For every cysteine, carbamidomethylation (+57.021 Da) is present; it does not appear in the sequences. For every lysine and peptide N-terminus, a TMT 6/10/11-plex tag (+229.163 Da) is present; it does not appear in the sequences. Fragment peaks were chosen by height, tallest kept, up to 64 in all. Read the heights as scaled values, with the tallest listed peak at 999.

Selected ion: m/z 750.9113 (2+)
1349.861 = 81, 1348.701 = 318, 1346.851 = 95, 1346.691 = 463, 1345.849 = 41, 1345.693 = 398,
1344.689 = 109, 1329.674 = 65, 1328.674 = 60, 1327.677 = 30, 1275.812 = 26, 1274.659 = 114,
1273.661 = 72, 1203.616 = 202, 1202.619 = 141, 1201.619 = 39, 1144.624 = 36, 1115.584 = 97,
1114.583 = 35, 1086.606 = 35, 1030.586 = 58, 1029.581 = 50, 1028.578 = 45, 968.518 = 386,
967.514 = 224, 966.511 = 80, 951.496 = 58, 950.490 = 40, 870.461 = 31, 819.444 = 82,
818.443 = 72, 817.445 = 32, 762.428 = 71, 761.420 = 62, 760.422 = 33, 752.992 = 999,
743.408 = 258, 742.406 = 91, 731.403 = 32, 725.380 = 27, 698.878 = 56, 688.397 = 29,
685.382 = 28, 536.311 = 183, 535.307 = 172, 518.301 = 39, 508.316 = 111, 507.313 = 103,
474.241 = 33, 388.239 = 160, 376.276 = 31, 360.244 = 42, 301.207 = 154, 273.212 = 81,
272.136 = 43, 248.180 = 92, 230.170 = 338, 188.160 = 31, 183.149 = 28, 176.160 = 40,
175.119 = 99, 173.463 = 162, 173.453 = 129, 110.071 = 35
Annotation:
* 175.119 = y1
* 230.170 = intact tag
* 272.136 = y2-NH3
* 273.212 = a1
* 301.207 = b1
* 360.244 = a2
* 388.239 = b2
* 474.241 = y5
* 507.313 = a3
* 535.307 = b3
* 760.422 = b5
* 817.445 = b6
* 966.511 = y10
Candidates, best first: {"ASFPQGPIGGANR": 0.99}
PTMs: only the fixed ones
Share of listed intensity explained: 19%
Bonds covered: 7 of 12
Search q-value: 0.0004
Protein: Acyl-protein thioesterase 1 (LYPLA1, O75608)
Position in protein: 150-162
Observed mass: 1499.808 Da
Order not fixed by the main ion series: P4-Q5, P7-I8, G9-N12

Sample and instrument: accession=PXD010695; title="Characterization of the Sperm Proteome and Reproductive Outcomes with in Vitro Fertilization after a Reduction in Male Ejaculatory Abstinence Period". The specimen is from Homo sapiens. The sample: material: sperm from semen; clinical group: normal. Proteins were subjected to digestion with trypsin. Data were collected with HCD fragmentation on Orbitrap Fusion.